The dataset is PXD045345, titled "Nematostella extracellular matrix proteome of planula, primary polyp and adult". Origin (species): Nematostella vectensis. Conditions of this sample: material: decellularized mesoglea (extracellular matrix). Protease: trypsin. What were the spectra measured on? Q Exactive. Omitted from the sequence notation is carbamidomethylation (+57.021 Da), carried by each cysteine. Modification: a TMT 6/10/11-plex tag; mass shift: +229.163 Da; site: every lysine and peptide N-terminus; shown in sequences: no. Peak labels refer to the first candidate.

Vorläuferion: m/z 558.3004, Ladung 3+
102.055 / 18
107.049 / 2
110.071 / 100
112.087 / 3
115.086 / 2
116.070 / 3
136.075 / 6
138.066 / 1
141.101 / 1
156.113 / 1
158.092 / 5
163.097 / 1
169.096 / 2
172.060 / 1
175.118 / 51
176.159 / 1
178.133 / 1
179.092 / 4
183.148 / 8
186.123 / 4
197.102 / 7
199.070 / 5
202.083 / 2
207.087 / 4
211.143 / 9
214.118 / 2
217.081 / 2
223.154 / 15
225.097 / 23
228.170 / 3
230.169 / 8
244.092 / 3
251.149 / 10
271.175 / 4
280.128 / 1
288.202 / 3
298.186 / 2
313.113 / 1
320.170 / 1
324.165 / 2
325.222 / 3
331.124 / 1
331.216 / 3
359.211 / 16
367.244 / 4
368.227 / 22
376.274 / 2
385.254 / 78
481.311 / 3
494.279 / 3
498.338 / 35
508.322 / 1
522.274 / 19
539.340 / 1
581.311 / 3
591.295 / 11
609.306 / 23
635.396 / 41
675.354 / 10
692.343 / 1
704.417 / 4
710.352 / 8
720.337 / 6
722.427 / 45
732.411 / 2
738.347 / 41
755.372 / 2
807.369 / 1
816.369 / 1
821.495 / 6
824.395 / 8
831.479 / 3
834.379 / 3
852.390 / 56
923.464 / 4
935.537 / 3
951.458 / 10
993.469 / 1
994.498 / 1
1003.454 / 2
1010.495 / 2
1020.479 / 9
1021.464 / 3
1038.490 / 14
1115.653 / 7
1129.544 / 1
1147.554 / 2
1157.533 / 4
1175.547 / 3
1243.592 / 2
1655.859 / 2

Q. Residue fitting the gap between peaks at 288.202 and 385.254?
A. A gap of 97.052 fits proline (P), residue mass 97.053.

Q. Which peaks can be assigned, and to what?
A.
- y1, 175.118
- y2, 288.202
- y3, 385.254
- y4, 498.338
- y5, 635.396
- y6, 722.427
- y7, 821.495
- y8, 935.537
- b1, 359.211
- b2, 522.274
- b3, 609.306
- b4, 738.347
- b5, 852.390
- b6, 951.458
- b7, 1038.490
- b8, 1175.547
- y1-NH3, 158.092
- y2-NH3, 271.175
- y3-H2O, 367.244
- y3-NH3, 368.227
- y4-NH3, 481.311
- y6-H2O, 704.417
- b3-H2O, 591.295
- b4-H2O, 720.337
- b5-H2O, 834.379
- b7-H2O, 1020.479
- b7-NH3, 1021.464
- b8-H2O, 1157.533
- a1, 331.216
- a2, 494.279
- a3, 581.311
- a4, 710.352
- a5, 824.395
- a6, 923.464
- a7, 1010.495
- a8, 1147.554
- IP-CO internal, 183.148
- NV-CO internal, 186.123
- SH-CO internal, 197.102
- SE-H2O internal, 199.070
- SH-H2O internal, 207.087
- IP internal, 211.143
- NV internal, 214.118
- SE internal, 217.081
- HI-CO internal, 223.154
- SH internal, 225.097
- EN internal, 244.092
- HI internal, 251.149
- SEN-H2O internal, 313.113
- VSH internal, 324.165
- SEN internal, 331.124
- imm E, 102.055
- imm H, 110.071
- imm R-NH3, 112.087
- imm Y, 136.075
- tag ion, 230.169

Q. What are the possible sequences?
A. EYSENVSHIPLR
Posterior probability: 99%

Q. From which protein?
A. Bifunctional purine biosynthesis protein ATIC (NEMVEDRAFT_v1g170139, A7SFU6), residues 199 to 210.